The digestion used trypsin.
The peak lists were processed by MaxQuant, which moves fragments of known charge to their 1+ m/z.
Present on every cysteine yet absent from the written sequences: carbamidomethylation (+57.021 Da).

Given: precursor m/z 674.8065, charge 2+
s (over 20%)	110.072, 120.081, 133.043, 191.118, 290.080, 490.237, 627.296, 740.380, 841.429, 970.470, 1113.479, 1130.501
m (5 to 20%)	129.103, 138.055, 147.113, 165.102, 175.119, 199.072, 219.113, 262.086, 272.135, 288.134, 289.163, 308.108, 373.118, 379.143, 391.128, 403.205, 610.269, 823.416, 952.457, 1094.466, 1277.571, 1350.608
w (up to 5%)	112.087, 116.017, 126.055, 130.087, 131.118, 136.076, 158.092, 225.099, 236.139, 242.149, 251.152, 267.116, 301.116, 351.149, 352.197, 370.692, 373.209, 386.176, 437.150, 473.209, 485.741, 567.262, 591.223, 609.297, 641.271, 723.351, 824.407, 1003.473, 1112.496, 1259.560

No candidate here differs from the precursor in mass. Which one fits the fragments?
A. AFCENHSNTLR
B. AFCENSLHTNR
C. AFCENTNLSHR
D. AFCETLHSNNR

D

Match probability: 99%
Matched peaks: 110.072: immonium H; 112.087: immonium R-NH3; 120.081: immonium F; 133.043: immonium C(cam); 158.092: y1-NH3; 175.119: y1; 191.118: a2; 219.113: b2; 225.099: int. HS; 251.152: int. LH; 262.086: int. CE-CO; 272.135: y2-NH3; 289.163: y2; 290.080: int. CE; 308.108: int. FC; 351.149: a3; 352.197: int. TLH; 370.692: y6++; 373.118: int. CET-H2O; 379.143: b3; 386.176: y3-NH3; 391.128: int. CET; 403.205: y3; 437.150: int. FCE; 473.209: y4-NH3; 485.741: y8++; 490.237: y4; 591.223: b5-H2O; 610.269: y5-NH3; 627.296: y5; 723.351: y6-NH3; 740.380: y6; 823.416: y7-H2O; 824.407: y7-NH3; 841.429: y7; 952.457: y8-H2O; 970.470: y8; 1112.496: y9-H2O; 1113.479: y9-NH3; 1130.501: y9; 1259.560: y10-H2O; 1277.571: y10